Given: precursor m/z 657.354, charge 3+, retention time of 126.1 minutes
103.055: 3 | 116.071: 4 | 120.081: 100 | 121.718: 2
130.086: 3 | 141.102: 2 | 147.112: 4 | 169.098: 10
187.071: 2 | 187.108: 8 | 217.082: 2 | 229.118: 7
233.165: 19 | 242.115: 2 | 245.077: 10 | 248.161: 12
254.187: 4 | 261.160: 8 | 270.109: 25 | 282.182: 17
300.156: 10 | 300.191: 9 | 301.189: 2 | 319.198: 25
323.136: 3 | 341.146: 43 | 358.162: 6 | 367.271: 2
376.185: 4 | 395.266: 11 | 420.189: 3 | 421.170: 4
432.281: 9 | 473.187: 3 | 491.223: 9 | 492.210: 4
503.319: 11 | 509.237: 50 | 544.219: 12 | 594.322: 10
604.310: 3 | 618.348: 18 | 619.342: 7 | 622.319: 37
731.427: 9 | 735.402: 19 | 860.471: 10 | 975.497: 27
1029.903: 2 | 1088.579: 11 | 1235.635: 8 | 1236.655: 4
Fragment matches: y(1)+ +K at 147.112; y(2)+ +T at 248.161; y(3)+ +A at 319.198; y(4)+ +I at 432.281; y(5)+ +A at 503.319; y(6)+ +D at 618.348; y(7)+ +I at 731.427; y(8)+ +E at 860.471; y(9)+ +D at 975.497; y(10)+ +I at 1088.579; b(2)+ +[Delta:H(2)C(2)]-EN at 270.109; b(3)+ +A at 341.146; b(5)+ +PA at 509.237; b(6)+ +I at 622.319; b(7)+ +I at 735.402; y(1)-NH3+ at 130.086; y(2)-NH3++ at 116.071; y(3)-H2O+ at 301.189; b(3)-H2O+ at 323.136; b(4)-H2O+ at 420.189; b(4)-NH3+ at 421.170; b(5)-H2O+ at 491.223; b(5)-NH3+ at 492.210; b(6)-H2O+ at 604.310; a(2)+ at 242.115; a(6)+ at 594.322; internal AP-CO at 141.102; internal AP at 169.098; internal DA at 187.071; internal DE-CO at 217.082; internal ID at 229.118; internal IF-CO at 233.165; internal DE at 245.077; internal IF at 261.160; internal PAI at 282.182; internal IDA at 300.156; internal IDE at 358.162; internal FID at 376.185; internal PAII at 395.266; internal DEID at 473.187; imm F at 120.081
Proposed sequence: [Delta:H(2)C(2)]-ENAPAIIFIDEIDAIATK (probable, 90%)
PTMs: an acetaldehyde adduct on the N-terminus | Share of listed intensity explained: 90% | Cleavages seen: 15 of 17 | Organism: Homo sapiens | Neutral mass: 1969.040 Da | Order not fixed by the main ion series: E1-N2, P4-A5

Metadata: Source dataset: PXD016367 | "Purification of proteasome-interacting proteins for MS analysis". The sample material stems from Homo sapiens. Formaldehyde cross-linking, lysis with bortezomib, anti-FLAG agarose pull-down, 3xFLAG peptide elution, decrosslinking in LDS buffer, short SDS-PAGE, in-gel trypsin digestion, LC-MS/MS on Q Exactive. Experimental condition: strain: HCT116; material: cells; genotype: PSMD6-EGFP-3xFLAG knock-in (homozygous); treatment: formaldehyde cross-linking 0.2%; extract: anti-FLAG pull-down, FLAG peptide elution. Digestion protease: trypsin. Fragmentation by HCD; spectra measured on Q Exactive.